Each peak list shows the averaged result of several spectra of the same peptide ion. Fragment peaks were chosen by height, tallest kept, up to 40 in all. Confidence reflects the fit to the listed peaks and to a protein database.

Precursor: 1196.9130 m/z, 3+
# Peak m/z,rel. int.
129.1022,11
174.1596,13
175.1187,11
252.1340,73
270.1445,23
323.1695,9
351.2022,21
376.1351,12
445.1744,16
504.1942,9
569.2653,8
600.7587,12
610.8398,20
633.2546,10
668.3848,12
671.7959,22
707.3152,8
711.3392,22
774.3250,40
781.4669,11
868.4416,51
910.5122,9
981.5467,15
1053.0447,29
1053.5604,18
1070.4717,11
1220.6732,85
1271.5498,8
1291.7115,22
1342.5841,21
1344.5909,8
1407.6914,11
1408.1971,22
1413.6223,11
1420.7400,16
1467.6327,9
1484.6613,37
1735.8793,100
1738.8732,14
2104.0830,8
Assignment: AAPMM[+15.9949]QQPAQSN[+0.9840]AAAPATVPSMEAPAAAEISGHIVR (0.45); AAPM[+15.9949]MQQPAQSN[+0.9840]AAAPATVPSMEAPAAAEISGHIVR (0.40)
Positional isomers that this scan does not fully resolve.
Protein's organism: Escherichia coli
Peak assignments for the leading candidate: {"y1": 175.1187, "PAT-18 internal": 252.1340, "PAT internal": 270.1445, "PMM[+15.9949] internal": 376.1351, "PSME internal": 445.1744, "PMM[+15.9949]Q internal": 504.1942, "y12(2+)": 610.8398, "y6": 668.3848, "b7": 774.3250, "y7": 781.4669, "y17(2+)": 868.4416, "y8": 910.5122, "y9": 981.5467, "b10": 1070.4717, "y12": 1220.6732, "y13": 1291.7115, "y29(2+)": 1408.1971, "y14": 1420.7400, "b15-18": 1467.6327, "y17": 1735.8793, "y21": 2104.0830}

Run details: Source species: Escherichia coli. These are HCD spectra.